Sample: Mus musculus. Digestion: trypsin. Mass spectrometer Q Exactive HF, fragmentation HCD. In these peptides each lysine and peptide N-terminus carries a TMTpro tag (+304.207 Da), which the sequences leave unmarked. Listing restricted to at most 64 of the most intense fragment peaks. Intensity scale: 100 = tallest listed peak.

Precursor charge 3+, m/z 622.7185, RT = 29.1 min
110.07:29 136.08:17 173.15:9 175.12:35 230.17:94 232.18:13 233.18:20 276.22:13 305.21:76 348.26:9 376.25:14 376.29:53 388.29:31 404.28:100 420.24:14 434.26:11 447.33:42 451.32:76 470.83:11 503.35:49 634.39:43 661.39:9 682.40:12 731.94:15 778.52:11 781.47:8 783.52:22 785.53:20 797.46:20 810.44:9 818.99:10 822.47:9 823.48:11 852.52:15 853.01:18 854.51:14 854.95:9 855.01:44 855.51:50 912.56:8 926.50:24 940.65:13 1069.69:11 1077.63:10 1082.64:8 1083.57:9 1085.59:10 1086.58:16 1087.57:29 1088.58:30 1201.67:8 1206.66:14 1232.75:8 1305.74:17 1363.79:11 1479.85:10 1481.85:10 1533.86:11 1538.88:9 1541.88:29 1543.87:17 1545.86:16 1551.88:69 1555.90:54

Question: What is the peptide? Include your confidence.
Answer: VVMYEGKK
Reliability: confident

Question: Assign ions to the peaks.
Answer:
- y1, 451.32
- y3, 940.65
- y3^2+, 470.83
- y4, 1069.69
- y5, 1232.75
- y6, 1363.79
- y6^2+, 682.40
- y7^2+, 731.94
- b1, 404.28
- b2, 503.35
- b3, 634.39
- b4, 797.46
- b5, 926.50
- a1, 376.29
- Imm-Y, 136.08
- whole tag, 305.21